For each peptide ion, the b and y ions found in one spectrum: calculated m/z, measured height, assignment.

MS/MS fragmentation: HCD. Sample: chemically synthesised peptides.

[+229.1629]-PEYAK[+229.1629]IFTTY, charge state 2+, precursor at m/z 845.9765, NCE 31
182.08 -> 3 y1
283.13 -> 7 y2
384.18 -> 2 y3
456.27 -> 35 b2
524.32 -> 47 b5(2+)
580.86 -> 68 b6(2+)
619.33 -> 17 b3
654.39 -> 100 b7(2+)
690.37 -> 17 b4
704.92 -> 97 b8(2+)
755.44 -> 66 b9(2+)
1001.59 -> 13 y6
1047.62 -> 7 b5
1072.62 -> 15 y7
1160.71 -> 5 b6
1235.69 -> 19 y8
1307.78 -> 4 b7
1364.73 -> 5 y9
1408.82 -> 2 b8

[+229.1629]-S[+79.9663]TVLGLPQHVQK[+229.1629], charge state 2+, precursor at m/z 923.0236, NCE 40
376.28 -> 100 y1
397.17 -> 13 b1
483.29 -> 6 y6(2+)
504.33 -> 87 y2
597.28 -> 7 b3
603.40 -> 54 y3
710.37 -> 8 b4
740.46 -> 43 y4
767.39 -> 11 b5
868.52 -> 6 y5
880.47 -> 7 b6
965.57 -> 73 y6
1078.66 -> 5 y7
1135.68 -> 14 y8

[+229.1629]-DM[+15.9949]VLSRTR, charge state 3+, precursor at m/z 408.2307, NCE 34
175.12 -> 60 y1
216.64 -> 10 y3(2+)
260.15 -> 12 y4(2+)
276.17 -> 26 y2
316.70 -> 19 y5(2+)
345.20 -> 100 b1
366.23 -> 40 y6(2+)
439.75 -> 31 y7(2+)
492.23 -> 64 b2
519.30 -> 21 y4
524.79 -> 10 b7(2+)
591.30 -> 45 b3
632.38 -> 7 y5

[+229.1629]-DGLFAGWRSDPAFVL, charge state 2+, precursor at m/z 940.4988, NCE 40
132.10 -> 2 y1
231.17 -> 11 y2
345.20 -> 62 b1
402.22 -> 42 b2
515.30 -> 53 b3
546.33 -> 2 y5
566.81 -> 17 b8(2+)
610.32 -> 5 b9(2+)
662.37 -> 49 b4
667.84 -> 100 b10(2+)
716.36 -> 6 b11(2+)
733.41 -> 35 b5
748.39 -> 3 y7
751.88 -> 7 b12(2+)
790.43 -> 44 b6
825.42 -> 4 b13(2+)
976.51 -> 9 b7
1090.57 -> 2 y9
1147.59 -> 2 y10
1218.63 -> 3 y11
1219.64 -> 3 b9
1334.67 -> 5 b10
1365.69 -> 2 y12
1535.80 -> 6 y14

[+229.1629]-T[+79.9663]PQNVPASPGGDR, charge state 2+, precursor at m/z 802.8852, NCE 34
175.12 -> 19 y1
347.17 -> 1 y3
411.18 -> 74 b1
501.24 -> 16 y5
588.27 -> 5 y6
597.80 -> 2 y12(2+)
636.30 -> 3 b3
659.31 -> 3 y7
750.34 -> 6 b4
756.36 -> 52 y8
849.41 -> 10 b5
855.43 -> 9 y9
969.47 -> 9 y10
1017.50 -> 2 b7
1097.53 -> 4 y11
1194.59 -> 100 y12
1430.65 -> 2 b12

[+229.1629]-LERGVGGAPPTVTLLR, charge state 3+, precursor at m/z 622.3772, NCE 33
175.12 -> 57 y1
288.20 -> 3 y2
301.21 -> 2 y5(2+)
314.70 -> 17 b3(2+)
343.21 -> 4 b4(2+)
343.25 -> 6 b1
392.75 -> 2 b5(2+)
400.26 -> 14 y7(2+)
401.29 -> 3 y3
421.26 -> 5 b6(2+)
448.78 -> 100 y8(2+)
449.77 -> 17 b7(2+)
472.30 -> 8 b2
485.29 -> 45 b8(2+)
502.33 -> 6 y4
533.81 -> 26 b9(2+)
582.34 -> 4 b10(2+)
601.40 -> 6 y5
619.37 -> 3 y13(2+)
632.86 -> 28 b11(2+)
682.40 -> 23 b12(2+)
697.42 -> 7 y14(2+)
702.45 -> 8 y6
732.92 -> 37 b13(2+)
761.94 -> 3 y15(2+)
789.46 -> 19 b14(2+)
799.50 -> 35 y7
846.01 -> 12 b15(2+)
896.56 -> 24 y8
969.57 -> 12 b8
1024.61 -> 2 y10
1081.64 -> 3 y11

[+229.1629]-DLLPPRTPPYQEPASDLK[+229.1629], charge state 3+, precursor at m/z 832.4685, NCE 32
345.20 -> 44 b1
376.28 -> 27 y1
430.26 -> 14 y6(2+)
458.28 -> 51 b2
461.29 -> 17 b6(2+)
489.36 -> 80 y2
511.81 -> 14 b7(2+)
571.37 -> 100 b3
604.39 -> 7 y3
668.42 -> 4 b4
690.40 -> 5 b10(2+)
691.42 -> 14 y4
737.39 -> 27 y11(2+)
754.43 -> 12 b11(2+)
762.46 -> 8 y5
818.95 -> 49 b12(2+)
859.51 -> 57 y6
867.47 -> 3 b13(2+)
902.99 -> 5 b14(2+)
914.49 -> 5 y14(2+)
963.02 -> 59 y15(2+)
988.55 -> 7 y7
1004.02 -> 33 b16(2+)
1019.56 -> 10 y16(2+)
1060.56 -> 4 b17(2+)
1076.10 -> 15 y17(2+)
1116.61 -> 4 y8
1473.78 -> 5 y11
1636.89 -> 3 b12

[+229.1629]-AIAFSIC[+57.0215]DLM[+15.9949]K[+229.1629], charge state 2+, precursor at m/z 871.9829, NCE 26
301.21 -> 67 b1
376.28 -> 33 y1
414.29 -> 100 b2
485.33 -> 100 b3
632.40 -> 67 b4
636.40 -> 67 y3
719.43 -> 33 b5
832.51 -> 33 b6
911.45 -> 33 y5
1107.57 -> 100 b8
1111.57 -> 33 y7
1258.64 -> 33 y8
1329.67 -> 33 y9

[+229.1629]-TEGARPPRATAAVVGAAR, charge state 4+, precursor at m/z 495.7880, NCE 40
159.10 -> 2 y3(2+)
175.12 -> 71 y1
246.16 -> 6 y2
317.19 -> 8 y3
331.22 -> 11 b1
365.55 -> 10 b8(3+)
372.71 -> 32 b5(2+)
374.21 -> 100 y4
408.24 -> 2 y9(2+)
421.24 -> 3 b6(2+)
422.91 -> 5 b10(3+)
446.59 -> 6 b11(3+)
460.26 -> 23 b2
464.94 -> 2 y14(3+)
469.77 -> 3 b7(2+)
470.27 -> 24 b12(3+)
473.28 -> 75 y5
488.62 -> 3 y15(3+)
503.29 -> 19 b13(3+)
507.63 -> 15 y16(3+)
517.28 -> 19 b3
521.81 -> 3 y11(2+)
536.31 -> 8 b14(3+)
555.32 -> 28 b15(3+)
570.34 -> 11 y12(2+)
572.35 -> 22 y6
579.00 -> 9 b16(3+)
588.32 -> 13 b4
602.68 -> 5 b17(3+)
618.86 -> 50 y13(2+)
633.86 -> 2 b10(2+)
643.39 -> 18 y7
669.38 -> 8 b11(2+)
704.90 -> 19 b12(2+)
714.43 -> 12 y8
732.43 -> 11 y15(2+)
744.42 -> 4 b5
754.43 -> 17 b13(2+)
815.47 -> 7 y9
825.46 -> 3 y17(2+)
832.48 -> 10 b15(2+)
886.51 -> 10 y10

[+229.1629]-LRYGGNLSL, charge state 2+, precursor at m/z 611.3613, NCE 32
132.10 -> 13 y1
219.13 -> 46 y2
332.22 -> 3 y3
343.25 -> 5 b1
360.22 -> 3 b4(2+)
388.73 -> 3 b5(2+)
445.76 -> 41 b6(2+)
446.26 -> 22 y4
499.36 -> 5 b2
502.30 -> 53 b7(2+)
545.81 -> 100 b8(2+)
662.42 -> 1 b3
776.46 -> 2 b5
879.47 -> 4 y8
890.50 -> 13 b6
1003.59 -> 7 b7
1090.62 -> 4 b8

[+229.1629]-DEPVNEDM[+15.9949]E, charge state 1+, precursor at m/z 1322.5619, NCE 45
148.06 -> 1 y1
295.10 -> 1 y2
345.20 -> 100 b1
474.24 -> 50 b2
571.29 -> 28 b3
670.36 -> 7 b4
784.40 -> 5 b5
913.45 -> 2 b6
1028.47 -> 2 b7

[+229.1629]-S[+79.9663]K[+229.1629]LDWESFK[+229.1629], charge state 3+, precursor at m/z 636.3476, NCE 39
376.28 -> 45 y1
377.72 -> 5 b2(2+)
397.17 -> 6 b1
434.26 -> 9 b3(2+)
491.77 -> 45 b4(2+)
523.34 -> 25 y2
584.81 -> 4 b5(2+)
610.38 -> 100 y3
739.42 -> 25 y4
755.94 -> 7 y8(2+)
925.50 -> 53 y5
1040.53 -> 8 y6
1153.61 -> 7 y7

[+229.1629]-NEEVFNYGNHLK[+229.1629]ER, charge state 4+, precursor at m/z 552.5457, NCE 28
175.12 -> 6 y1
344.21 -> 5 b1
387.76 -> 2 y4(2+)
415.90 -> 10 y8(3+)
453.92 -> 6 y9(3+)
456.28 -> 6 y5(2+)
473.26 -> 27 b2
502.94 -> 21 y10(3+)
513.31 -> 8 y6(2+)
541.82 -> 68 y7(2+)
602.30 -> 91 b3
623.35 -> 60 y8(2+)
635.34 -> 1 b12(3+)
680.37 -> 100 y9(2+)
701.37 -> 79 b4
753.90 -> 63 y10(2+)
803.44 -> 6 y11(2+)
848.44 -> 9 b5
962.48 -> 8 b6

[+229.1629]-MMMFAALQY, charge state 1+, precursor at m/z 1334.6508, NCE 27
310.14 -> 1 y2
361.21 -> 6 b1
492.25 -> 10 b2
623.29 -> 24 b3
770.36 -> 39 b4
841.40 -> 63 b5
912.43 -> 100 b6
1025.52 -> 88 b7
1153.58 -> 61 b8